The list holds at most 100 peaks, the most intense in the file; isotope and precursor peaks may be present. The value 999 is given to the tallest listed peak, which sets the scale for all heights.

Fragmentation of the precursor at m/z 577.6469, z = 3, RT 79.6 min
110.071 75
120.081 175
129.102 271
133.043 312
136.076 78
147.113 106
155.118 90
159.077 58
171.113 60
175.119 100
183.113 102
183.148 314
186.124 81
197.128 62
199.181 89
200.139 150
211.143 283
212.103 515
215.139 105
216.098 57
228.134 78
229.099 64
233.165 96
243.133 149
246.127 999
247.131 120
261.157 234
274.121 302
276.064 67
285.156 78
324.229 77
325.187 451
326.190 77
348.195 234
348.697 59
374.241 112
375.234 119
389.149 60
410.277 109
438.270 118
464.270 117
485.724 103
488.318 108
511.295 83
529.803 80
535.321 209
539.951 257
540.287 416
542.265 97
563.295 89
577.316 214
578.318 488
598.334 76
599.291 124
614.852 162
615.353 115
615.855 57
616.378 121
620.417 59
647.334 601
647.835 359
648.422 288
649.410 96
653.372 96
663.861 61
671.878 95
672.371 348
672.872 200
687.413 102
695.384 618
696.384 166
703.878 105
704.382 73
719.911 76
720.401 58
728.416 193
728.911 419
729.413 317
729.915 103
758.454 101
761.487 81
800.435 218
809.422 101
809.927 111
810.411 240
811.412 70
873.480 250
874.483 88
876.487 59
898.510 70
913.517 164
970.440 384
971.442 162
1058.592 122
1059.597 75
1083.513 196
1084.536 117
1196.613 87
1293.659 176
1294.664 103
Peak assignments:
  147.113 y(1) +K
  261.157 y(3) +GG
  374.241 y(4) +I
  511.295 y(5) +H
  598.334 y(6) +S
  695.384 y(7) +P
  348.195 y(7)²⁺
  810.411 y(8) +D
  970.440 y(9) +C(cam)
  485.724 y(9)²⁺
  1083.513 y(10) +I
  542.265 y(10)²⁺
  1196.613 y(11) +I
  1293.659 y(12) +P
  647.334 y(12)²⁺
  703.878 y(13)²⁺ +L
  809.422 y(15)²⁺ +PN
  539.951 y(15)³⁺
  211.143 b(2) +IP
  325.187 b(3) +N
  438.270 b(4) +L
  535.321 b(5) +P
  761.487 b(7) +II
  129.102 y(1)-H2O
  186.124 y(2)-H2O
  183.148 a(2)
  410.277 a(4)
  228.134 internal-IGG
  324.229 internal-LPI
  389.149 internal-IC(cam)D
  110.071 Imm-H
  133.043 Imm-C(cam)
  326.190 b(3) M+1
  348.697 y(7)²⁺ M+1
  540.287 y(15)³⁺ M+1
  647.835 y(12)²⁺ M+1
  696.384 y(7) M+1
  704.382 y(13)²⁺ M+1
  809.927 y(15)²⁺ M+1
  811.412 y(8) M+1
  971.442 y(9) M+1
  1294.664 y(12) M+1
Best hit: IPNLPIIC(cam)DPSHIGGK
Match confidence: 99%
Mods: carbamidomethylation on C8
Calculated monoisotopic mass: 1729.9185 Da
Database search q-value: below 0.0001
Precursor neutral mass: 1729.919 Da
Probable second peptide in the scan: C(cam)ILNGLGKDAAQIISR/3 at m/z 576.98, with y(1) 175.119, b(2) 274.121, y(3) 375.234, y(4) 488.318, y(5) 616.378, y(6) 687.413, y(7) 758.454, y(8) 873.480, y(10) 1058.592

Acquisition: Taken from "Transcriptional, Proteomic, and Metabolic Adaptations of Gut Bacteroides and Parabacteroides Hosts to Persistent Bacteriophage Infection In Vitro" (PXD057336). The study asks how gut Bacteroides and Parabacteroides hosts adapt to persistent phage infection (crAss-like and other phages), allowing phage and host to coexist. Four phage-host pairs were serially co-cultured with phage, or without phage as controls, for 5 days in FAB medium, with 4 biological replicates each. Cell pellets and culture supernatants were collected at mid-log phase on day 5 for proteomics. The proteins had been digested by trypsin. Instrument: Orbitrap Exploris 480; fragmentation: HCD.